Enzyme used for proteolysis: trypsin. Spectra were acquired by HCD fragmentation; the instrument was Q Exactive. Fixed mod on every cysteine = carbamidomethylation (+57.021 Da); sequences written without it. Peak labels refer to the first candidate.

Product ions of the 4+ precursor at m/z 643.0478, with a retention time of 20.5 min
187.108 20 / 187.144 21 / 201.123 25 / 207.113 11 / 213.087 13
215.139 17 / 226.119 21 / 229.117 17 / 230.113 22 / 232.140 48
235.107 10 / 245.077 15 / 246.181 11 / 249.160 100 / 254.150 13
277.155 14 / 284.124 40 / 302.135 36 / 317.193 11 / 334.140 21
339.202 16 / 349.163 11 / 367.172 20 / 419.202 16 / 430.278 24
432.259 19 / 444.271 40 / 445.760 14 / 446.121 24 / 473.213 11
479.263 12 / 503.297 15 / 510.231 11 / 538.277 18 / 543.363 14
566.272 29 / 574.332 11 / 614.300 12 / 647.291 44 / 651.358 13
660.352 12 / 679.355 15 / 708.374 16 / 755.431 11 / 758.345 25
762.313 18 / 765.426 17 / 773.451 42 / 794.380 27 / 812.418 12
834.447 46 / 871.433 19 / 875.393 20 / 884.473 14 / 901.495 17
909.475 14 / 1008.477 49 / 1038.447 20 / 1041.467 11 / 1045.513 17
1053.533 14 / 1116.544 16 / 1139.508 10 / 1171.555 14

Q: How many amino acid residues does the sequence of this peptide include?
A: Length: 21 residues.

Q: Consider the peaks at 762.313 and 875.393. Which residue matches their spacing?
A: The peaks are 113.080 apart, matching leucine or isoleucine (L/I) with residue mass 113.084.

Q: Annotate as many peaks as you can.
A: y2 = 232.14 | b3 = 419.20 | y4 = 510.23 | a4 = 538.28 | b4 = 566.27 | y11-NH3 2+ = 614.30 | y5 = 647.29 | a5 = 651.36 | b5 = 679.36 | y6 = 762.31 | b6 = 794.38 | y7 = 875.39 | b8 = 1038.45 | y9 = 1045.51 | y10 = 1116.54 | b9 = 1139.51

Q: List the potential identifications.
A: RDFFIDEDTWQAAVIDHYDGR
Assignment confidence: 99%

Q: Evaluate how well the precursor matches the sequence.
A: The m/z should be 643.0490 in theory, so the error is -1.9 ppm.